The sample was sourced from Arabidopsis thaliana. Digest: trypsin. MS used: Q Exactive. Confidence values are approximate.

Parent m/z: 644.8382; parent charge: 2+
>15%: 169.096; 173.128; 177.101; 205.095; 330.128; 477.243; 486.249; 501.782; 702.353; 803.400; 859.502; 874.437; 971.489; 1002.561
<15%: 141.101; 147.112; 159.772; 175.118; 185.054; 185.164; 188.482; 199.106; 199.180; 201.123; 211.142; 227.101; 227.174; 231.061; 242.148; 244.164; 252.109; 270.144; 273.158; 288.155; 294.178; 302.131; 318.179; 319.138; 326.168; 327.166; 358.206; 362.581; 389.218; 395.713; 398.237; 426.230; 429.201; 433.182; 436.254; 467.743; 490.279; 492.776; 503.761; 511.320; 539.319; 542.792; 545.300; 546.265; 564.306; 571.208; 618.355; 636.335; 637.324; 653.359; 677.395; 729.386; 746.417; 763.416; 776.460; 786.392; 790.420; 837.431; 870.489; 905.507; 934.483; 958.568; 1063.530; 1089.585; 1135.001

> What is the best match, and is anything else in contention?
GFLPATGVLNHY 0.99

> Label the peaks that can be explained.
mz,ion
141.101,int PA-CO
169.096,int PA
177.101,a(2)
205.095,b(2)
211.142,int LP
252.109,int NH
270.144,int PAT
318.179,b(3)
319.138,y(2)
327.166,int PATG
426.230,int PATGV
433.182,y(3)
477.243,y(9)-H2O 2+
486.249,y(9) 2+
539.319,int PATGVL
542.792,y(10) 2+
546.265,y(4)
702.353,y(6)
803.400,y(7)
874.437,y(8)
971.489,y(9)
1089.585,b(11)-H2O

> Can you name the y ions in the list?
y2, y3, y4, y6, y7, y8, y9 and y10.

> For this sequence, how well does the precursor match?
By calculation the m/z is 644.8379, which means an error of +0.5 ppm.

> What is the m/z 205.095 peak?
The peak at m/z 205.095 is b(2): the first 2 residues (GF), charge 1+.